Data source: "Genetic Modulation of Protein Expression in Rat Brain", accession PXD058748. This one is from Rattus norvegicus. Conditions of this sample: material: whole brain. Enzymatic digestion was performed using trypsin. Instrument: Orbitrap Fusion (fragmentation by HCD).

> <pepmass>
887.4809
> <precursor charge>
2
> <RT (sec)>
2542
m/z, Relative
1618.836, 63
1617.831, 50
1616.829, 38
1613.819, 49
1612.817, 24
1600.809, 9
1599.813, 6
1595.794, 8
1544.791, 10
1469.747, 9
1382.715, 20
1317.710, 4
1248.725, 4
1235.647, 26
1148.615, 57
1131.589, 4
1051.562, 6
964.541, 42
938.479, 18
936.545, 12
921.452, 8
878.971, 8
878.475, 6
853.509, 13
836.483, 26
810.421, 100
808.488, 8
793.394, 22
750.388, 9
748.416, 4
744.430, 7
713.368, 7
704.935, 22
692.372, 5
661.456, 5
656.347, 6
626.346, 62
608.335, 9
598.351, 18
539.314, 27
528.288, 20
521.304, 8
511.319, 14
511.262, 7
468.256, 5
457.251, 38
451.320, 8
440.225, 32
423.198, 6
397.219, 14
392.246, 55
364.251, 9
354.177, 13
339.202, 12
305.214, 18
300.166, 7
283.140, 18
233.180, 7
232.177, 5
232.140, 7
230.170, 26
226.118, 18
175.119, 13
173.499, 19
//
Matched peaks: y8 (810.421), b3 (626.346), y11 (1148.615), b1 (392.246), b6 (964.541), y4 (457.251), y4-NH3 (440.225), b2 (539.314), b5 (836.483), y12 (1235.647), y8-NH3 (793.394), y13 (1382.715), y5 (528.288), internal-QPG (283.140), internal-QP (226.118), a3 (598.351), y9 (938.479), intact tag (305.214), a2 (511.319), internal-PGQA (354.177), y1 (175.119), internal-PLQ (339.202), a6 (936.545), b3-H2O (608.335), a1 (364.251), b2-H2O (521.304), prec-NH3 2+ (878.971), a5 (808.488), y9-NH3 (921.452), y5-NH3 (511.262), y2 (232.140), y7 (713.368), y6 (656.347), y10 (1051.562), prec-H2O 2+ (878.475), b10 (1317.710), y11-NH3 (1131.589)
Rank 1: [TMTpro]-SFSPLQPGQAPQGR, probability 0.99
Mods: a TMTpro tag on the N-terminus | Elemental formula: C72[13C]7H125N21[15N]2O23 | Theoretical neutral mass: 1772.9494 Da | Matched intensity: 64% | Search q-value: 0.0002 | Precursor neutral mass: 1772.947 Da | Order not shown by the fragments: P11-Q12